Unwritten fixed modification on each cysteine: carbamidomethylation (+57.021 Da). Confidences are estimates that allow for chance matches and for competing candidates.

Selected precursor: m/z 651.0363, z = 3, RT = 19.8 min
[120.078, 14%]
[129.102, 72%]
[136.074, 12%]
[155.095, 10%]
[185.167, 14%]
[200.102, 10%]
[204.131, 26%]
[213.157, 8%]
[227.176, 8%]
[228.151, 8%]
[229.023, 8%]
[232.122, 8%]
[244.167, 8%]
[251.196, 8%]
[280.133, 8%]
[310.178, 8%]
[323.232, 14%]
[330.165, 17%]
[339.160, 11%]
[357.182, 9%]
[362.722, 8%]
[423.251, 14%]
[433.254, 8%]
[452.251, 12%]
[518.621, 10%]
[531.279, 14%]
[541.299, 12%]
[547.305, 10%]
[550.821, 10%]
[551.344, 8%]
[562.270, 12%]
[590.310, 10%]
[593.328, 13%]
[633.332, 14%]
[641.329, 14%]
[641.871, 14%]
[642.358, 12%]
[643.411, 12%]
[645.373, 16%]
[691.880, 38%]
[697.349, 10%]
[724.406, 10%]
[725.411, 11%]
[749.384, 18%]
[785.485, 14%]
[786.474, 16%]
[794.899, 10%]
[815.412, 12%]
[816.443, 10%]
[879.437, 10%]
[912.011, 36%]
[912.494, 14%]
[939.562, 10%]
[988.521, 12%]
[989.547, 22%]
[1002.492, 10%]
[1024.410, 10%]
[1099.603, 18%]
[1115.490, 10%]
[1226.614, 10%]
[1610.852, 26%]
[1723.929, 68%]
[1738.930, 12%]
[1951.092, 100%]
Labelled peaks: y1-H2O (129.102), y2 (204.131), y6-H2O (642.358), p-NH3^3 (645.373), y13^2 (691.880), y14^2 (749.384), b15-NH3^2 (816.443), y17^2 (912.011), y15 (1610.852), y16 (1723.929), p (1951.092)
Top hit: KVLLDGVQNPRAEDLVGK - 90%
Error: -1.4 ppm
Matched intensity: 41%
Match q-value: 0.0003
Measured neutral mass: 1950.087 Da
Order not shown by the fragments: G6-V16, G17-K18

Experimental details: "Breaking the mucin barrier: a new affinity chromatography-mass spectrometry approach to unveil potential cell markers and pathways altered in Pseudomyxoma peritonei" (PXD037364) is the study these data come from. Species in the dataset: Homo sapiens and Trypanosoma cruzi cruzi. The digesting enzyme was trypsin. Tandem mass spectra were obtained on TripleTOF 6600.